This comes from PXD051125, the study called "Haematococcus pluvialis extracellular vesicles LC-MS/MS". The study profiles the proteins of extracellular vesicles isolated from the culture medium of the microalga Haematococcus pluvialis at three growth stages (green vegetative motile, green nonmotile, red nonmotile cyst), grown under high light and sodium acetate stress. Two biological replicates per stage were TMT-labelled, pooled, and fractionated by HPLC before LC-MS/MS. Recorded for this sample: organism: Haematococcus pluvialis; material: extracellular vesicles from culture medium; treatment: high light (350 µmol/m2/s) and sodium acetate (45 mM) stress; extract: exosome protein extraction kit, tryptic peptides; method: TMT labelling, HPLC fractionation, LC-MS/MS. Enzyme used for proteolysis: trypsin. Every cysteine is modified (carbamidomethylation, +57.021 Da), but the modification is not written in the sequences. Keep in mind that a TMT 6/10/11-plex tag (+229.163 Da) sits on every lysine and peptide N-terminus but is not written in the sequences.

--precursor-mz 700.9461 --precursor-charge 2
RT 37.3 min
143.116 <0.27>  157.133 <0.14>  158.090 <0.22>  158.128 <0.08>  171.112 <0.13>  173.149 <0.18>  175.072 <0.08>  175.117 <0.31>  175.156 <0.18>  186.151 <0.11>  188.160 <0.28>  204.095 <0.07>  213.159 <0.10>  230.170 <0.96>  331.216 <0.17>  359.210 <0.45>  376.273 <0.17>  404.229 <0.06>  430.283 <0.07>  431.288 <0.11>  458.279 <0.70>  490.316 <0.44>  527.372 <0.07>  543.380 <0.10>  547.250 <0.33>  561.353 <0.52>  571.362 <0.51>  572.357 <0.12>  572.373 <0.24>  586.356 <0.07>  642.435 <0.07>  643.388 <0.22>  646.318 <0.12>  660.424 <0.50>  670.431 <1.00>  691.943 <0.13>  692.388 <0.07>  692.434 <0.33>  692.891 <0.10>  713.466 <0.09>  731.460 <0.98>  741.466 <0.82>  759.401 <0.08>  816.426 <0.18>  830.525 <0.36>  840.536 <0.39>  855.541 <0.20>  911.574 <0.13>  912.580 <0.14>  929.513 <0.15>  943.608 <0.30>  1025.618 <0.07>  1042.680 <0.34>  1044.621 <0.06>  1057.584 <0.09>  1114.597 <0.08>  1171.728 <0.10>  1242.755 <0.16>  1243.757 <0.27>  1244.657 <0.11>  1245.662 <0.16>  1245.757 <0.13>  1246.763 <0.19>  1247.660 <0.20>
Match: EVLVAVANK, firm
PTMs: only the fixed ones; Formula: C58[13C]8H115N13[15N]2O17; Error: -2.0 ppm; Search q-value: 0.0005; Measured neutral mass: 1399.878 Da; Order taken from the database: none
Fragment matches:
m/z 143.116: internal VA-CO
m/z 171.112: internal VA
m/z 213.159: internal VL
m/z 230.170: cleaved tag
m/z 331.216: a1
m/z 359.210: b1
m/z 376.273: y1
m/z 430.283: a2
m/z 458.279: b2
m/z 490.316: y2
m/z 561.353: y3
m/z 571.362: b3
m/z 642.435: a4
m/z 643.388: y4-NH3
m/z 660.424: y4
m/z 670.431: b4
m/z 691.943: parent-H2O^2+
m/z 692.434: parent-NH3^2+
m/z 731.460: y5
m/z 741.466: b5
m/z 830.525: y6
m/z 840.536: b6
m/z 911.574: b7
m/z 912.580: b7 M+1
m/z 943.608: y7
m/z 1025.618: b8
m/z 1042.680: y8